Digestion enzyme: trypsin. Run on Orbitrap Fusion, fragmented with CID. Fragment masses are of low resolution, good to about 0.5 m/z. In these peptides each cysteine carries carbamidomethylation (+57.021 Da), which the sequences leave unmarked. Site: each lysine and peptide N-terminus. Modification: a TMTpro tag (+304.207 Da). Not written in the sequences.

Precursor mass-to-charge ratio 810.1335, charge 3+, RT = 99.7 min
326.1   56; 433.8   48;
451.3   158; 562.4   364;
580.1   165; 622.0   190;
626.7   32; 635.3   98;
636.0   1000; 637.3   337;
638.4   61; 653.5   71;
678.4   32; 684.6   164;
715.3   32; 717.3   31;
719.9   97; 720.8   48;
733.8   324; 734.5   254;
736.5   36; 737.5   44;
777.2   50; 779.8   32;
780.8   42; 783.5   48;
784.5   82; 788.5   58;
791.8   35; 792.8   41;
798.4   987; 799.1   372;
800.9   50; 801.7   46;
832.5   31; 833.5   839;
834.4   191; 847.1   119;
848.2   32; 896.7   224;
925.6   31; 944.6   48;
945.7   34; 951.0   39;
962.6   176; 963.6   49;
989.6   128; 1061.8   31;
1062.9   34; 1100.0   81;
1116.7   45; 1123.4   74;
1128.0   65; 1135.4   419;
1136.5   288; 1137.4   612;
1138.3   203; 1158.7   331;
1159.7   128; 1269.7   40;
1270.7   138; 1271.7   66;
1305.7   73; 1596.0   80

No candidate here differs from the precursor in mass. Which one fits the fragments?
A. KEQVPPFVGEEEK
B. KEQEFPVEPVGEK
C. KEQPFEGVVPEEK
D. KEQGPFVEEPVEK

Choice B (KEQEFPVEPVGEK). b and y ions that find a matching peak: 5 for A, 23 for B, 7 for C and 5 for D.

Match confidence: 99%
Ions assigned: b2(2+) 433.8 | y1 451.3 | b4(2+) or y2-H2O 562.4 | y8(2+) 580.1 | b5(2+) 636.0 | y3 637.3 | y3 iso1 638.4 | y9(2+) 653.5 | b6(2+) 684.6 | b7(2+) 733.8 | y4 736.5 | b1 737.5 | b8(2+) 798.4 | y5 833.5 | y5 iso1 834.4 | b9(2+) 847.1 | b10(2+) 896.7 | y6-H2O 944.6 | y6-H2O iso1 945.7 | y6 962.6 | y6 iso1 963.6 | b12(2+) 989.6 | y7 1061.8 | y8 1158.7 | y8 iso1 1159.7 | b5 1270.7 | b5 iso1 1271.7 | y9 1305.7 | b8 1596.0